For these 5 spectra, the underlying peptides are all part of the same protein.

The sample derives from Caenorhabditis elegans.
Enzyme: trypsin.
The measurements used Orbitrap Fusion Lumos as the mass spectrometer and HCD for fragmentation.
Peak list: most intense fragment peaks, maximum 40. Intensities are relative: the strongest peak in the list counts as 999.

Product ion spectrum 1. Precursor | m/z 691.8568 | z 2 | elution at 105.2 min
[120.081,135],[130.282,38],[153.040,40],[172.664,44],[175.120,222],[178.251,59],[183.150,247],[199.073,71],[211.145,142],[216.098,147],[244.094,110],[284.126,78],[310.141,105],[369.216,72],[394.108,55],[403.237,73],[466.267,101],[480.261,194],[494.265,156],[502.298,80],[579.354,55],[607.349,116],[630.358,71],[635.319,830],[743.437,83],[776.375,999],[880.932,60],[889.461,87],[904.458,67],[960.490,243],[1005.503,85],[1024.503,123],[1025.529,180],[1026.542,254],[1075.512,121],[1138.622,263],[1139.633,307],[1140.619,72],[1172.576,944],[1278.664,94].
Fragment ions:
| m/z | ion |
|---|---|
| 175.12 | y1 +R |
| 776.38 | y7 |
| 889.46 | y8 +I |
| 960.49 | y9 +A |
| 1075.51 | y10 +D |
| 1172.58 | y11 +P |
| 635.32 | y12(2+) +P |
| 211.15 | b2 +LP |
| 494.27 | b5 +PDA |
| 607.35 | b6 +I |
| 1005.50 | b10-NH3 |
| 183.15 | a2 |
| 466.27 | a5 |
| 579.35 | a6 |
| 284.13 | int(PDA) |
| 310.14 | int(PPD) |
| 120.08 | imm(F) |
Proposed peptide: LPPDAIPGNFADR
Estimated confidence: very high, 99%

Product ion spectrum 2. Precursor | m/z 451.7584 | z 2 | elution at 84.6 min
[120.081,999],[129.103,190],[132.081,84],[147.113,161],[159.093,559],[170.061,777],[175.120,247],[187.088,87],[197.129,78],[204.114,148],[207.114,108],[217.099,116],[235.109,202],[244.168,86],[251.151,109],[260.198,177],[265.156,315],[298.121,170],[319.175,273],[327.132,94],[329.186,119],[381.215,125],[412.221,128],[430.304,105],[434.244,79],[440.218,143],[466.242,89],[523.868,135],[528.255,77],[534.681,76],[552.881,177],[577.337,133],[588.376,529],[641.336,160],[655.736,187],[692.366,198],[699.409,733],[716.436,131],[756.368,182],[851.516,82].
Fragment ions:
| m/z | ion |
|---|---|
| 147.11 | y1 +K |
| 260.20 | y2 +L |
| 430.30 | y4 +GL |
| 588.38 | y6 +SA |
| 716.44 | y7 +Q |
| 129.10 | y1-H2O |
| 699.41 | y7-NH3 |
| 298.12 | b2-NH3 |
| 329.19 | int(SAGL) |
| 159.09 | imm(W) |
Proposed peptide: WQSAGLLK
Estimated confidence: very high, 99%

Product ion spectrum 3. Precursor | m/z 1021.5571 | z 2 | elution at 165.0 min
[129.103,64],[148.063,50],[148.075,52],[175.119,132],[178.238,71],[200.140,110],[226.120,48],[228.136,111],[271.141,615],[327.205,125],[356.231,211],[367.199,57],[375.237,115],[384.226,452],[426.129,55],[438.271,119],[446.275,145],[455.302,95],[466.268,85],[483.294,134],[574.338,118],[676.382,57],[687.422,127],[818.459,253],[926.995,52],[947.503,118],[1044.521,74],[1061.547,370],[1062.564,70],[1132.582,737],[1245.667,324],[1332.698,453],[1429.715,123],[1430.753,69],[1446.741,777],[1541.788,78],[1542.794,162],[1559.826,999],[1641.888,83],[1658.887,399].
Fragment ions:
| m/z | ion |
|---|---|
| 175.12 | y1 +R |
| 375.24 | y3 +SL |
| 446.28 | y4 +A |
| 574.34 | y5 +Q |
| 687.42 | y6 +L |
| 818.46 | y7 +M |
| 947.50 | y8 +E |
| 1061.55 | y9 +N |
| 1132.58 | y10 +A |
| 1245.67 | y11 +L |
| 1332.70 | y12 +S |
| 1446.74 | y13 +N |
| 1559.83 | y14 +L |
| 1658.89 | y15 +V |
| 271.14 | b3 +GVN |
| 384.23 | b4 +I |
| 483.29 | b5 +V |
| 1044.52 | y9-NH3 |
| 1429.72 | y13-NH3 |
| 1542.79 | y14-NH3 |
| 367.20 | b4-NH3 |
| 466.27 | b5-NH3 |
| 129.10 | a2 |
| 356.23 | a4 |
| 455.30 | a5 |
| 200.14 | int(NI-CO) |
| 228.14 | int(NI) |
| 327.21 | int(VNI) |
Proposed peptide: GVNIVLNSLANEMLQASLR
Estimated confidence: very high, 99%

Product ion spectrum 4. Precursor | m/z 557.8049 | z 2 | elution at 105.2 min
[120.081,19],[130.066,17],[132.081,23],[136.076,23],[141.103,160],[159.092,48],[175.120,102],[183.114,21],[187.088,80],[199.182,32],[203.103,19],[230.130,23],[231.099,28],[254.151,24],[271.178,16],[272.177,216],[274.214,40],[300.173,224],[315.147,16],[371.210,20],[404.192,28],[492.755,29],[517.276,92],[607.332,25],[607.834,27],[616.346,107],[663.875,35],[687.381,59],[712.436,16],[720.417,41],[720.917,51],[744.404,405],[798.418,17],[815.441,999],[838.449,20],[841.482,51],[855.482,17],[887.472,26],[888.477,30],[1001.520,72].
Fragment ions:
| m/z | ion |
|---|---|
| 175.12 | y1 +R |
| 404.19 | y3 +ND |
| 517.28 | y4 +L |
| 616.35 | y5 +V |
| 687.38 | y6 +A |
| 744.40 | y7 +G |
| 815.44 | y8 +A |
| 1001.52 | y9 +W |
| 300.17 | b2 +LW |
| 371.21 | b3 +A |
| 798.42 | y8-NH3 |
| 492.76 | y9-NH3(2+) |
| 272.18 | a2 |
| 315.15 | int(WAG) |
| 159.09 | imm(W) |
Proposed peptide: LWAGAVLNDR
Estimated confidence: very high, 99%

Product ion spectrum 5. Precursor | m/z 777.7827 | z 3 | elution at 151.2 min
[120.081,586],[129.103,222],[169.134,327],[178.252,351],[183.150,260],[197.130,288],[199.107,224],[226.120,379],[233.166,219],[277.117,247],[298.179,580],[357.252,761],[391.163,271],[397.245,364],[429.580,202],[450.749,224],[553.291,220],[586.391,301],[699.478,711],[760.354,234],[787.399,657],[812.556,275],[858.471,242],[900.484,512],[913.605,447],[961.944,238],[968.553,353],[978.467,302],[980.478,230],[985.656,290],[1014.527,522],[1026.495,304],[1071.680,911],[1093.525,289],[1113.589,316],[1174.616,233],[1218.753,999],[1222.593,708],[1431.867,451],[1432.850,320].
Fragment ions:
| m/z | ion |
|---|---|
| 357.25 | y3 +PIK |
| 586.39 | y5 +TK |
| 699.48 | y6 +L |
| 812.56 | y7 +I |
| 913.61 | y8 +T |
| 1071.68 | y10 +SA |
| 1218.75 | y11 +F |
| 1431.87 | y13 +NV |
| 199.11 | b2 +TP |
| 298.18 | b3 +V |
| 397.25 | b4 +V |
| 787.40 | b7 +FEN |
| 900.48 | b8 +I |
| 1014.53 | b9 +N |
| 1113.59 | b10 +V |
| 129.10 | y1-H2O |
| 169.13 | int(PV-CO) |
| 197.13 | int(PV) |
| 277.12 | int(FE) |
| 391.16 | int(FEN) |
| 120.08 | imm(F) |
Proposed peptide: TPVVFENINVFSATILTKPIK
Estimated confidence: very high, 98%

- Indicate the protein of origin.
  Fatty acid synthase (fasn-1, P91871).